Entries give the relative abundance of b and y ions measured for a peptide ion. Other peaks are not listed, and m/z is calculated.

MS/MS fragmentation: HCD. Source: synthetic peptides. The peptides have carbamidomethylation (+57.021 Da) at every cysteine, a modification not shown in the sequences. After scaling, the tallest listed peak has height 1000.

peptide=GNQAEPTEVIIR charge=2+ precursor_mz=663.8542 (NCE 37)
[172.072] 130 b_2
[175.119] 120 y_1
[288.203] 50 y_2
[300.130] 150 b_3
[371.167] 60 b_4
[401.287] 60 y_3
[414.253] 30 y_7^2+
[500.210] 20 b_5
[500.355] 130 y_4
[629.398] 50 y_5
[730.446] 60 y_6
[827.499] 1000 y_7
[956.541] 230 y_8
[1027.578] 210 y_9
[1155.637] 10 y_10

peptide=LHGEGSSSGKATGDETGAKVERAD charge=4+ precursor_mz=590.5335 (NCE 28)
[251.150] 333 b_2
[473.751] 125 y_9^2+
[538.273] 42 y_10^2+
[589.294] 83 y_5
[624.297] 42 y_12^2+
[641.640] 83 y_20^3+
[674.821] 125 y_13^2+
[684.654] 42 y_21^3+
[703.661] 1000 y_22^3+
[707.316] 42 b_15^2+
[710.339] 167 y_14^2+
[749.348] 42 y_23^3+

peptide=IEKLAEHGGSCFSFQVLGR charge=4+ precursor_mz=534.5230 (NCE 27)
[173.116] 20 y_3^2+
[175.119] 90 y_1
[222.650] 30 y_4^2+
[232.140] 270 y_2
[243.134] 120 b_2
[278.179] 20 b_5^2+
[286.679] 50 y_5^2+
[345.224] 680 y_3
[360.214] 70 y_6^2+
[444.293] 1000 y_4
[472.891] 280 b_13^3+
[484.313] 20 b_4
[511.767] 60 b_10^2+
[521.914] 20 b_14^3+
[572.352] 860 y_5
[591.782] 690 b_11^2+
[635.317] 30 b_17^3+
[654.324] 30 b_18^3+
[665.316] 360 b_12^2+
[684.393] 90 b_6
[708.832] 660 b_13^2+
[719.420] 370 y_6
[726.346] 20 y_13^2+
[782.367] 150 b_14^2+
[806.452] 120 y_7
[821.452] 30 b_7
[846.396] 250 b_15^2+
[895.930] 30 b_16^2+
[1416.658] 20 b_13

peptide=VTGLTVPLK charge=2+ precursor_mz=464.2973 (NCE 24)
[147.113] 30 y_1
[201.123] 480 b_2
[258.145] 40 b_3
[335.729] 10 y_6^2+
[357.250] 270 y_3
[371.229] 30 b_4
[414.763] 110 y_8^2+
[456.318] 50 y_4
[472.277] 20 b_5
[557.366] 190 y_5
[670.450] 60 y_6
[727.471] 1000 y_7
[828.519] 350 y_8

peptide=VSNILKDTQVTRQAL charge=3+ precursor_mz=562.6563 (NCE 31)
[132.102] 160 y_1
[187.108] 310 b_2
[203.139] 40 y_2
[294.677] 10 y_5^2+
[301.151] 180 b_3
[331.198] 20 y_3
[344.211] 40 y_6^2+
[414.235] 100 b_4
[436.248] 20 b_8^2+
[487.299] 110 y_4
[500.277] 20 b_9^2+
[527.319] 40 b_5
[549.811] 10 b_10^2+
[580.325] 310 y_10^2+
[588.346] 620 y_5
[636.867] 630 y_11^2+
[678.386] 30 b_12^2+
[687.415] 480 y_6
[693.409] 250 y_12^2+
[742.415] 160 b_13^2+
[750.431] 730 y_13^2+
[770.441] 40 b_7
[777.934] 80 b_14^2+
[793.947] 1000 y_14^2+
[815.473] 90 y_7
[871.488] 50 b_8
[916.521] 110 y_8
[999.547] 70 b_9
[1031.548] 220 y_9
[1159.643] 110 y_10
[1272.727] 40 y_11

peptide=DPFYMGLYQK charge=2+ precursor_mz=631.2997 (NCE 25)
[147.113] 130 y_1
[213.087] 390 b_2
[275.171] 100 y_2
[360.155] 700 b_3
[370.194] 10 y_6^2+
[438.235] 190 y_3
[451.726] 10 y_7^2+
[523.219] 320 b_4
[525.260] 110 y_8^2+
[551.319] 60 y_4
[573.786] 360 y_9^2+
[608.340] 630 y_5
[654.259] 150 b_5
[711.281] 50 b_6
[739.381] 1000 y_6
[824.365] 90 b_7
[902.444] 800 y_7
[987.428] 40 b_8
[1049.512] 380 y_8
[1115.487] 30 b_9

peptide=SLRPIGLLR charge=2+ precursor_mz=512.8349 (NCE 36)
[175.119] 490 y_1
[201.123] 150 b_2
[288.203] 40 y_2
[334.726] 100 y_6^2+
[357.224] 290 b_3
[369.237] 10 b_7^2+
[412.777] 50 y_7^2+
[458.309] 130 y_4
[469.319] 10 y_8^2+
[567.361] 20 b_5
[571.393] 60 y_5
[624.383] 150 b_6
[668.445] 1000 y_6
[737.467] 350 b_7
[850.551] 150 b_8

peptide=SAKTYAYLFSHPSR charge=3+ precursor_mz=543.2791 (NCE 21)
[159.076] 60 b_2
[175.119] 50 y_1
[248.635] 150 y_4^2+
[287.171] 170 b_3
[292.151] 220 y_5^2+
[359.204] 530 y_3
[365.685] 220 y_6^2+
[388.219] 70 b_4
[422.227] 80 y_7^2+
[449.737] 180 b_8^2+
[496.263] 290 y_4
[503.759] 60 y_8^2+
[523.271] 60 b_9^2+
[539.277] 160 y_9^2+
[583.295] 470 y_5
[620.809] 390 y_10^2+
[622.320] 170 b_6
[635.317] 210 b_11^2+
[671.333] 1000 y_11^2+
[730.363] 500 y_6
[735.380] 230 y_12^2+
[785.383] 340 b_7
[843.447] 50 y_7
[898.467] 300 b_8

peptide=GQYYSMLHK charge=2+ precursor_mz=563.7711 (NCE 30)
[147.113] 90 y_1
[186.087] 1000 b_2
[284.172] 380 y_2
[308.168] 10 y_5^2+
[349.151] 230 b_3
[389.699] 40 y_6^2+
[397.256] 110 y_3
[471.231] 190 y_7^2+
[528.296] 150 y_4
[535.260] 20 y_8^2+
[615.328] 570 y_5
[778.392] 620 y_6
[941.455] 840 y_7
[980.429] 20 b_8

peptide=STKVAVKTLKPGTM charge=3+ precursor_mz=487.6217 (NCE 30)
[150.058] 90 y_1
[189.087] 70 b_2
[251.106] 20 y_2
[317.182] 20 b_3
[374.207] 20 y_7^2+
[405.180] 240 y_4
[408.253] 20 b_8^2+
[416.250] 80 b_4
[438.255] 70 y_8^2+
[487.287] 1000 b_5
[487.789] 160 y_9^2+
[523.307] 40 y_10^2+
[528.842] 10 b_10^2+
[533.275] 120 y_5
[572.842] 100 y_11^2+
[586.356] 170 b_6
[636.889] 190 y_12^2+
[646.359] 130 y_6
[656.403] 20 b_13^2+
[687.413] 30 y_13^2+
[714.451] 40 b_7
[747.407] 200 y_7
[875.502] 50 y_8

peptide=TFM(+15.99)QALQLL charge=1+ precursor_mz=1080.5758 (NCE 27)
[396.159] 170 b_3
[595.254] 680 b_5
[708.339] 500 b_6
[836.397] 640 b_7
[949.481] 1000 b_8